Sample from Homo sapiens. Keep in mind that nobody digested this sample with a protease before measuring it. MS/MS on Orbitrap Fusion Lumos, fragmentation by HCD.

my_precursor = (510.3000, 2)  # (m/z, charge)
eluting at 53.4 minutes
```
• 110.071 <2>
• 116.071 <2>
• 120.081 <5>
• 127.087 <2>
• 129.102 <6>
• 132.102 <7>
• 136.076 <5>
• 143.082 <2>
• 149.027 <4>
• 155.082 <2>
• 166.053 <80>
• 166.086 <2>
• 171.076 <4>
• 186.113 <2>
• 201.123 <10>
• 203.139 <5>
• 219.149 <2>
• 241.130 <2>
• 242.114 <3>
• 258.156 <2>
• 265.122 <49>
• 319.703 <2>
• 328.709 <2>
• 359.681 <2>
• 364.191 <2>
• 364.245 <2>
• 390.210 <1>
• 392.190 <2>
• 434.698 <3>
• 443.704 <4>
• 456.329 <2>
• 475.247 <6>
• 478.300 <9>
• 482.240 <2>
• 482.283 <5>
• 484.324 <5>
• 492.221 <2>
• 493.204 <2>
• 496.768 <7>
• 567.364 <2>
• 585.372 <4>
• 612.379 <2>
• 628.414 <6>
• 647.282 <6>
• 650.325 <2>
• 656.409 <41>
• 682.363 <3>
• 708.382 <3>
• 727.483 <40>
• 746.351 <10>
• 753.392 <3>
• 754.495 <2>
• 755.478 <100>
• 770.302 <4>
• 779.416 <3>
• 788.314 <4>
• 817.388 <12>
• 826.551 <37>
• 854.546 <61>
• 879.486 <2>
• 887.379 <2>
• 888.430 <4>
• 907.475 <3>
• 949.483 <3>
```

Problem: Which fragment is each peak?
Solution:
* 166.053 = y(1) +M(ox)
* 265.122 = y(2) +V
* 364.191 = y(3) +V
* 258.156 = b(2) +TR
* 484.324 = b(4) +LI
* 585.372 = b(5) +T
* 656.409 = b(6) +A
* 328.709 = b(6) 2+
* 755.478 = b(7) +V
* 854.546 = b(8) +V
* 201.123 = y(2)-CH4SO
* 241.130 = b(2)-NH3
* 567.364 = b(5)-H2O
* 319.703 = b(6)-H2O 2+
* 456.329 = a(4)
* 628.414 = a(6)
* 727.483 = a(7)
* 826.551 = a(8)
* 478.300 = p-CH4SO 2+

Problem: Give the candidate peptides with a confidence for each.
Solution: TRLITAVVM(ox) (99%)

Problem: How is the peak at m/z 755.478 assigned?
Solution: The peak at m/z 755.478 is b(7): the first 7 residues (TRLITAV), charge 1+.